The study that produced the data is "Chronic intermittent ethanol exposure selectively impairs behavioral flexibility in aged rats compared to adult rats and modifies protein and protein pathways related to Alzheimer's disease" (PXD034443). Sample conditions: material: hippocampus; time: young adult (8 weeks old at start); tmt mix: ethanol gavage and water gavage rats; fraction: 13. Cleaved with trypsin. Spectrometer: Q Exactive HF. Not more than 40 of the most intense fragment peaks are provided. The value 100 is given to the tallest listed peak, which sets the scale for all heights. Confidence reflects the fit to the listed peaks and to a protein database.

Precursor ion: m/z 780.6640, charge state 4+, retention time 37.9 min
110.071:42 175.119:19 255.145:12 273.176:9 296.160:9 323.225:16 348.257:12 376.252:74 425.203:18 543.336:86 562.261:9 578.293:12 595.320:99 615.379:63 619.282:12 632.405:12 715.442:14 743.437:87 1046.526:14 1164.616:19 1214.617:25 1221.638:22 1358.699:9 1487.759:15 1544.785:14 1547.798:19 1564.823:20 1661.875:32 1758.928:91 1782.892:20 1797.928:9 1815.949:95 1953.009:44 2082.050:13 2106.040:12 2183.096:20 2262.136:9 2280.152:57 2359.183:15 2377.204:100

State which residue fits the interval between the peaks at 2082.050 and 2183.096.
With a residue mass of 101.048, threonine (T) matches the gap of 101.046.

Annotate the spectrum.
110.071 [imm. H], 175.119 [y1], 255.145 [y2-NH3], 296.160 [int(PPT)], 348.257 [a1], 376.252 [b1], 425.203 [int(PPTE)], 562.261 [int(PPTEH)], 578.293 [y5-NH3], 595.320 [y5], 615.379 [b4], 619.282 [int(PPTEHG)], 715.442 [a5], 743.437 [b5], 1046.526 [y10], 1214.617 [y12], 1547.798 [y15-NH3], 1564.823 [y15], 1661.875 [y16], 1758.928 [y17], 1797.928 [y18-H2O], 1815.949 [y18], 1953.009 [y19], 2082.050 [y20], 2183.096 [y21], 2262.136 [y22-H2O], 2280.152 [y22], 2359.183 [y23-H2O], 2377.204 [y23]

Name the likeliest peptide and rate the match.
* (+304.21)-APAAQPPTEHGPPPPRPAPGPAEPPEPR	confident

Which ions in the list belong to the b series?
b1, b4 and b5.

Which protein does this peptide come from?
Regulating synaptic membrane exocytosis 1 (Rims1, A0A0G2KAV8), residues 452 to 479.

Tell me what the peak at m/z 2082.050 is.
Assignment for m/z 2082.050: y20, i.e. the last 20 residues (EHGPPPPRPAPGPAEPPEPR), charge 1+.